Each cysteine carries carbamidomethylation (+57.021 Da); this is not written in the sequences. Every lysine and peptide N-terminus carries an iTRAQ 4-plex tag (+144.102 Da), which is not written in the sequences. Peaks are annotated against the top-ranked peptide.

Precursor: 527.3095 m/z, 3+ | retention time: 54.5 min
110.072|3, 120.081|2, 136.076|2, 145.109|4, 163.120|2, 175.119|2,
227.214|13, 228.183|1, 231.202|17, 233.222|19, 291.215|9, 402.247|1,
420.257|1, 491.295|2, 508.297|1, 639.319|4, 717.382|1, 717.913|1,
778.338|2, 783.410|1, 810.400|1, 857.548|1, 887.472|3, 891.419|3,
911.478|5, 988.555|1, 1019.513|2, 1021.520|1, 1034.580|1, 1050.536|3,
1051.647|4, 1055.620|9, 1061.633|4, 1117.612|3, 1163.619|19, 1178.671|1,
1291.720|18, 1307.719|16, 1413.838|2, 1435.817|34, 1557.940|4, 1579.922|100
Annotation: -
First choice: not identified

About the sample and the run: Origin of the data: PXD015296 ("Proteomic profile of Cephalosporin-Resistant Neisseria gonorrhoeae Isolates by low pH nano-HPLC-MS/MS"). This sample is of Neisseria gonorrhoeae origin. The sample: material: cells; medium: GC agar; time: 20 h growth; extract: whole-cell lysate, tryptic peptides; itraq channels: reference strain ATCC 49226 (114) and three cephalosporin-resistant clinical isolates (115, 116, 117). The peptides result from digestion with trypsin. Spectrometer: Q Exactive.